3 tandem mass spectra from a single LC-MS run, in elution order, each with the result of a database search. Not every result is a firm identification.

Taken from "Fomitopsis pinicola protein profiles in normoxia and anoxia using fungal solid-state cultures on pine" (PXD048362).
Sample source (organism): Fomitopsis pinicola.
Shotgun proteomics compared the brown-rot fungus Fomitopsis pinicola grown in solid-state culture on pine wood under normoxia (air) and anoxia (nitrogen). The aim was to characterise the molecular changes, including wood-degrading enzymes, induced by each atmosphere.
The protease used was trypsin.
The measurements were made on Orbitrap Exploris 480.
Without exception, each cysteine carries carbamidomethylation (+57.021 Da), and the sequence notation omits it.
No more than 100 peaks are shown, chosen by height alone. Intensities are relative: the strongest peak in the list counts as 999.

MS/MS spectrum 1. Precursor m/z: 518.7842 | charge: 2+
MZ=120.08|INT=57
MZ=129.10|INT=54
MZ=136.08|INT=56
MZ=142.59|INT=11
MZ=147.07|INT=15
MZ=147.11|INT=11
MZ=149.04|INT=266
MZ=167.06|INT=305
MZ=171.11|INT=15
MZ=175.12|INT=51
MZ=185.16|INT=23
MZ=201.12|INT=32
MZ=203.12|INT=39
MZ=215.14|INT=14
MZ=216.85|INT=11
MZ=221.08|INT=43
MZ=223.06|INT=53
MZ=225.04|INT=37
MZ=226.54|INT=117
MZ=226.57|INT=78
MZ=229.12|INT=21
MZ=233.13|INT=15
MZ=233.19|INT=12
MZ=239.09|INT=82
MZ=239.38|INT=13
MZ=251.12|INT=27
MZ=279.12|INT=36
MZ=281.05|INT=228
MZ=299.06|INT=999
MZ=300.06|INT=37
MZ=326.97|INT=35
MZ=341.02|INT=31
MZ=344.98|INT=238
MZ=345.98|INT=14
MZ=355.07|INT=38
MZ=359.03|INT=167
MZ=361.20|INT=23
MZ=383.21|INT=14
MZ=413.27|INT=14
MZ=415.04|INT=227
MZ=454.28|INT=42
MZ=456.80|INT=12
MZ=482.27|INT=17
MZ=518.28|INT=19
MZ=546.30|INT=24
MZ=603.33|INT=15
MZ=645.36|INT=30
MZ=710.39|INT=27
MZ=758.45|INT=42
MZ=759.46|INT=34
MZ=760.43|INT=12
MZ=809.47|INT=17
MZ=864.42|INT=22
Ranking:
1) FMLVGQVSR (high)
Peak annotations:
120.08 immonium F
175.12 y1
251.12 a2
279.12 b2
546.30 y5
645.36 y6
758.45 y7
759.46 y7 iso1

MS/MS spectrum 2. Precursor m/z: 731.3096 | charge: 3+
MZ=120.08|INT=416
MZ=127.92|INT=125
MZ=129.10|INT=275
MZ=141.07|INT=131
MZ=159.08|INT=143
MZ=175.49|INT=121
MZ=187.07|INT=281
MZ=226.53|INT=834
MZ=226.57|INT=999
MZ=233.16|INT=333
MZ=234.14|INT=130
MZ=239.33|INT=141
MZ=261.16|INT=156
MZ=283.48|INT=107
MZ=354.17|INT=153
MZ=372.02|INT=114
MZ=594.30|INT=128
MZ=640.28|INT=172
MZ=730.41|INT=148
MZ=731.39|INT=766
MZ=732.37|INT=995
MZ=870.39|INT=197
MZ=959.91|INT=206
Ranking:
1) ADSPENNFFHYCQSNFSK (low)
Peak annotations:
120.08 immonium F
129.10 y1-H2O
159.08 a2
187.07 b2
234.14 y2
870.39 y7
959.91 y15++

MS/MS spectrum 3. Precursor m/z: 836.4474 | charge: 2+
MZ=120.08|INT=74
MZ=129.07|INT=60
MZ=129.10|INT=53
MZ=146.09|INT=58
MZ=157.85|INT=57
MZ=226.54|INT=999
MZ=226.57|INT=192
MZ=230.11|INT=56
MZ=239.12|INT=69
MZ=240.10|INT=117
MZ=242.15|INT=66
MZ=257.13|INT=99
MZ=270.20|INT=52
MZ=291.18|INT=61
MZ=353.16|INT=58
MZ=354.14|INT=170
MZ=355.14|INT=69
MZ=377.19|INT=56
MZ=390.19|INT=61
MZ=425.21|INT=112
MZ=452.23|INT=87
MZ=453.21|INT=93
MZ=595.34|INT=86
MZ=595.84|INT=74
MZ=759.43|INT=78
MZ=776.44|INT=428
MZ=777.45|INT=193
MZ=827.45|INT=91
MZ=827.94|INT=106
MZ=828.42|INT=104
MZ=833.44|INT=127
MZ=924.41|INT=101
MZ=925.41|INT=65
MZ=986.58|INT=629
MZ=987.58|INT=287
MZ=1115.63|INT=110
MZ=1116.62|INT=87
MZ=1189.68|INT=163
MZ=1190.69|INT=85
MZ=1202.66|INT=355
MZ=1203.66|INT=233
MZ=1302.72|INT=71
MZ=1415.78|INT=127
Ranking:
1) QQNVSEPIPPFFIR (high)
Peak annotations:
120.08 immonium F
239.12 b2-H2O
240.10 b2-NH3
257.13 b2
353.16 b3-H2O
354.14 b3-NH3
355.14 b3-NH3 iso1
452.23 b4-H2O
453.21 b4-NH3
759.43 y6-NH3
776.44 y6
777.45 y6 iso1
827.45 precursor-H2O++
827.94 precursor-NH3++
986.58 y8
987.58 y8 iso1
1115.63 y9
1116.62 y9 iso1
1202.66 y10
1415.78 y12